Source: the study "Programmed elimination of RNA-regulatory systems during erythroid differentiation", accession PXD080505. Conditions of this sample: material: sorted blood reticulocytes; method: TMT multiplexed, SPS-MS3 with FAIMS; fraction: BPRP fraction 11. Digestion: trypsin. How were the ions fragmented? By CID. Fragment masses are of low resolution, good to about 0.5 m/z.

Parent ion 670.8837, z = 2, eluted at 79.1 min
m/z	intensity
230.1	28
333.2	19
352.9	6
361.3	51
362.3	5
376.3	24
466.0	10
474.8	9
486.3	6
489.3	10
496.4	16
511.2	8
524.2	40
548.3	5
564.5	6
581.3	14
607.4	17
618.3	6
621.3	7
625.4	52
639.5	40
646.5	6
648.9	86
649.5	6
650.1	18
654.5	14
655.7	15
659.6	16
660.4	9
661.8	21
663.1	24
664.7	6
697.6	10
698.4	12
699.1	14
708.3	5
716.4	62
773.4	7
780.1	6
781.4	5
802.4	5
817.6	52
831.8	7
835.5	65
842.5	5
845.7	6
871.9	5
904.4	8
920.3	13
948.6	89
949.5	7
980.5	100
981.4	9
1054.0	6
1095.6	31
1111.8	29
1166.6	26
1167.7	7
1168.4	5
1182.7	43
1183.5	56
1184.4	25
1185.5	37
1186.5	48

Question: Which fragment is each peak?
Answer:
333.2,a1
361.3,b1
362.3,b1 M+1
376.3,y3-NH3
489.3,y4-NH3
496.4,a2
524.2,b2
607.4,b3-H2O
625.4,b3
661.8,parent-H2O++
716.4,y6
817.6,y7
835.5,b5
948.6,b6
949.5,b6 M+1
980.5,y8
981.4,y8 M+1
1095.6,b7
1166.6,b8
1167.7,b8 M+1

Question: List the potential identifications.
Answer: [TMT6plex]-MYTPLLFAR, probability 99%

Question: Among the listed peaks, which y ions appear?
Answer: y6, y7 and y8.

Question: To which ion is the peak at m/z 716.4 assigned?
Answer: Ion y6 is the peak at m/z 716.4: the last 6 residues (PLLFAR), charge 1+.